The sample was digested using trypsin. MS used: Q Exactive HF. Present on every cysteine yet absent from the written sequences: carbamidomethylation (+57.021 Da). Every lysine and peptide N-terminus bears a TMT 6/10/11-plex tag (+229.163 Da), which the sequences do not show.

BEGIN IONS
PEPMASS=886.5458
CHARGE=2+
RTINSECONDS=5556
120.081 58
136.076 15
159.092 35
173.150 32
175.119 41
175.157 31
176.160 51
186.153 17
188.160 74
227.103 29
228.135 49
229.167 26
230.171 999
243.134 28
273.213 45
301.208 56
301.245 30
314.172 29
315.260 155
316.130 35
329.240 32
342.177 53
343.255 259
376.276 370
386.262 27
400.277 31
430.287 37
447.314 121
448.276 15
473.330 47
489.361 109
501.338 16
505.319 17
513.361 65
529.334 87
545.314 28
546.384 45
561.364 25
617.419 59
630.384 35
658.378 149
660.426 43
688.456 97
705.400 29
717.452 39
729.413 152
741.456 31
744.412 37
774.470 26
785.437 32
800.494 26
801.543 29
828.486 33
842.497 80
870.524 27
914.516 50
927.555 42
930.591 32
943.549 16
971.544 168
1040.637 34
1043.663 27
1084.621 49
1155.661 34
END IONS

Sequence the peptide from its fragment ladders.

The neutral mass calculated from the precursor m/z 886.5458 and charge 2+ is 1771.077 Da.

Take water plus a proton (19.018) as the start and read the y series from the C-terminus:
y1 376.276: +357.258 = K(+229.16)
y2 489.361: +113.085 = L/I
y3 617.419: +128.058 = Q
y4 688.456: +71.037 = A
y5 801.543: +113.087 = L/I
y6 930.591: +129.048 = E
y7 1043.663: +113.072 = L/I
MH+ exceeds the last y ion by 728.42, corresponding to a stretch of undetermined residues

The b-ion series, read from the N-terminus, with a start of 1.007 (one proton):
b1 343.255: +342.248 = L/I with the terminal +229.16
b2 529.334: +186.079 = W
b3 658.378: +129.044 = E
b4 729.413: +71.035 = A
b5 842.497: +113.084 = L/I
b6 971.544: +129.047 = E
b7 1084.621: +113.077 = L/I
b8 1155.661: +71.040 = A
Delta (MH+ - H2O - last b): 598.41 = a stretch of undetermined residues

Peptide: LWEALEIAQLK | calculated mass: 1771.065 Da. The ladders do not distinguish L from I.

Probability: 99%
Annotation: imm W = 159.09; cleaved tag = 230.17; int(LE) = 243.13; int(EAL) = 314.17; a1 = 315.26; int(WE) = 316.13; b1 = 343.26; y1 = 376.28; y2 = 489.36; a2 = 501.34; b2 = 529.33; y3 = 617.42; a3 = 630.38; b3 = 658.38; y4 = 688.46; b4 = 729.41; y5 = 801.54; b5 = 842.50; y6 = 930.59; a6 = 943.55; b6 = 971.54; y7 = 1043.66; b7 = 1084.62; b8 = 1155.66